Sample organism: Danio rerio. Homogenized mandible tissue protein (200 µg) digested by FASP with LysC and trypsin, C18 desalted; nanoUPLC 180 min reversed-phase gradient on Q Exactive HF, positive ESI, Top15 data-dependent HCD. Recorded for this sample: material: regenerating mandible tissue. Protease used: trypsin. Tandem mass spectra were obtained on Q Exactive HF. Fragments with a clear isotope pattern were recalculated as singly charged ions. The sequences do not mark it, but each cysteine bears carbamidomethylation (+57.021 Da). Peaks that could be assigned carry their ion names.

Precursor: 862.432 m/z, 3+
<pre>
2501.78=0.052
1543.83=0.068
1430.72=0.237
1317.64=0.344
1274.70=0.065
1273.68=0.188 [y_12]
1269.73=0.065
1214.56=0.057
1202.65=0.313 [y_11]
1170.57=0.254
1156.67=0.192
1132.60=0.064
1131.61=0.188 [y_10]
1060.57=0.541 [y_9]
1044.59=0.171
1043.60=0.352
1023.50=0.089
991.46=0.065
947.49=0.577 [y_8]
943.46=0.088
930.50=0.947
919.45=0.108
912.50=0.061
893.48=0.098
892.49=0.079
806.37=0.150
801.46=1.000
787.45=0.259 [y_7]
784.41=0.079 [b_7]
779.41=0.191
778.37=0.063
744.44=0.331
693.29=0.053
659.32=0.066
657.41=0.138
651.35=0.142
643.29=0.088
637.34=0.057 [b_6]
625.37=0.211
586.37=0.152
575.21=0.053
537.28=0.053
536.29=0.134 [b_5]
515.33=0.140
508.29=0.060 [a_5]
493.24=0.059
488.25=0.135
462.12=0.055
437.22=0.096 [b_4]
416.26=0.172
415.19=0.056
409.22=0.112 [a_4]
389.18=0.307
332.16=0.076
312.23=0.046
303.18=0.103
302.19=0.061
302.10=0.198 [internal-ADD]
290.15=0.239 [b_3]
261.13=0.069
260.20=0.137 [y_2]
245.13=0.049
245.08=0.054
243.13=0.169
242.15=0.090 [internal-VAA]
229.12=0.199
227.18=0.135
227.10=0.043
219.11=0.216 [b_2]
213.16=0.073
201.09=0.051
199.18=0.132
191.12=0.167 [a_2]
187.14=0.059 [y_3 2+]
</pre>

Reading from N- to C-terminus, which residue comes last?
It is lysine (K).

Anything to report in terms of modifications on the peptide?
No modifications to list.

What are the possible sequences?
AFAFVTFADDQVAAALCGEDLIIK
Confidence: 99%
Runners-up: none